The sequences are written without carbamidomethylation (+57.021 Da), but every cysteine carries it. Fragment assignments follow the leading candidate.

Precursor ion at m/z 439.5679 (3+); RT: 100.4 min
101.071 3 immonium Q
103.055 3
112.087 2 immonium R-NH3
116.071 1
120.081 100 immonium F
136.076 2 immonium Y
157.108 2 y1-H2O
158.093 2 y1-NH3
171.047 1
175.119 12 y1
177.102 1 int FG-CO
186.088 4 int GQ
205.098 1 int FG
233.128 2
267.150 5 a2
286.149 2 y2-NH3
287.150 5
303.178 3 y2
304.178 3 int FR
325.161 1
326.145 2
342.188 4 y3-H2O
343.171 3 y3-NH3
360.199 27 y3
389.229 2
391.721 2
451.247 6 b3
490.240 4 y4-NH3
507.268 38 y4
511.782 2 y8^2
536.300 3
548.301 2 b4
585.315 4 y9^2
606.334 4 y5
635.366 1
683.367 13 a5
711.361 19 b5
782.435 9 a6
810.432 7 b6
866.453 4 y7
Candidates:
  FFRPYVFGQR | 99%
Mods: none; Formula: C65H89N17O13; Error: -0.5 ppm; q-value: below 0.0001

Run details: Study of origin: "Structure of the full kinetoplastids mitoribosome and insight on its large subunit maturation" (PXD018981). Species listed for the study: Leishmania tarentolae and Trypanosoma cruzi cruzi. Digestion: trypsin. Source instrument: Q Exactive.